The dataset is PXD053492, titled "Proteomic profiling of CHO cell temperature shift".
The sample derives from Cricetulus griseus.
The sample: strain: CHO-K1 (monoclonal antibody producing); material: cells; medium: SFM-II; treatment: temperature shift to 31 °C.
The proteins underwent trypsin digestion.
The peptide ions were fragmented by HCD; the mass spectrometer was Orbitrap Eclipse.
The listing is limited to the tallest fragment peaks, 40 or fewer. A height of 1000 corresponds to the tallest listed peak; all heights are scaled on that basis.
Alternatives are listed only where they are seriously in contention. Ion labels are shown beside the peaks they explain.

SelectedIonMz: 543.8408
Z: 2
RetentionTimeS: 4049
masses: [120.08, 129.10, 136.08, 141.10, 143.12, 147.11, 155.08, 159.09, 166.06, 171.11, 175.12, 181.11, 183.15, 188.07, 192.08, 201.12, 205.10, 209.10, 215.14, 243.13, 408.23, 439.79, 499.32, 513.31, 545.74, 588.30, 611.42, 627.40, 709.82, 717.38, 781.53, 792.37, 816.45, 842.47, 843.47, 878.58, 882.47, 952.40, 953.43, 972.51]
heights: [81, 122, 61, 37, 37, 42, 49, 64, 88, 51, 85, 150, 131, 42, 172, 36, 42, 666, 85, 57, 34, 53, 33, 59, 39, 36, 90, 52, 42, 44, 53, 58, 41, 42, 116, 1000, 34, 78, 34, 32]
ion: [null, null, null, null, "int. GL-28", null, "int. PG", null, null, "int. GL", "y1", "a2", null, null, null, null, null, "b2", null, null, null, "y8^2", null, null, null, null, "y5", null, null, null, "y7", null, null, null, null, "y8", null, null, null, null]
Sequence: AHPGLPILIR (90%)
Modifications: none | Molecular formula: C51H87N15O11 | Monoisotopic mass: 1085.6709 Da | Precursor error: -3.6 ppm | Matched intensity: 55% | Bond coverage: 4 of 9 | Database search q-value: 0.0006 | Source protein: NADH dehydrogenase [ubiquinone] 1 alpha subcomplex subunit 2 (Ndufa2, G3I592) | Protein positions: 47-56 | Precursor neutral mass: 1085.667 Da | Stretches of unproven order: A1-H2, G4-L5, P6-I9